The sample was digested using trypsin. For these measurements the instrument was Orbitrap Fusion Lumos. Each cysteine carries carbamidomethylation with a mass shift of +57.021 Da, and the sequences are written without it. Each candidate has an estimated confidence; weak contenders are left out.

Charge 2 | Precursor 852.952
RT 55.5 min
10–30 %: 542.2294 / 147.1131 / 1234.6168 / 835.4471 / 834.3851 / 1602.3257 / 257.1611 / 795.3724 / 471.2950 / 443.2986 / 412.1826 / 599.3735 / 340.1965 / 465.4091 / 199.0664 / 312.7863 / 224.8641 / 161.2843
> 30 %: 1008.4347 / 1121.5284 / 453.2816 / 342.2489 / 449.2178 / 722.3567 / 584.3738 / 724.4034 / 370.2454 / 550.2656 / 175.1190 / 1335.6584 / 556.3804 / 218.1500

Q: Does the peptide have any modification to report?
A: Modifications to report: none.

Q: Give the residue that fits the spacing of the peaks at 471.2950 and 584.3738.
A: A gap of 113.0788 fits leucine or isoleucine (L/I), residue mass 113.0841.

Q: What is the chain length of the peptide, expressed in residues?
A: Length: 18 residues.

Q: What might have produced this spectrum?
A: KGAITIIGGGDTATCAAK
ID confidence: confident
Other candidates: n/a

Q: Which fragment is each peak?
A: 147.1131 (y1), 218.1500 (y2), 449.2178 (y4), 550.2656 (y5), 722.3567 (y7), 1008.4347 (y11), 1121.5284 (y12), 1234.6168 (y13), 1335.6584 (y14), 257.1611 (b3), 370.2454 (b4), 471.2950 (b5), 584.3738 (b6), 453.2816 (b5-H2O), 342.2489 (a4), 443.2986 (a5), 556.3804 (a6)

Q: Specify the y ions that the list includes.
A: y1, y2, y4, y5, y7, y11, y12, y13 and y14.

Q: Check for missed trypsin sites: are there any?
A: Yes, 1; the enzyme did not cut after K1.

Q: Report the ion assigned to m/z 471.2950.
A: The signal at m/z 471.2950 corresponds to b5, namely the first 5 residues (KGAIT), charge 1+.

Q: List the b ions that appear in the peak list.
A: b3, b4, b5 and b6.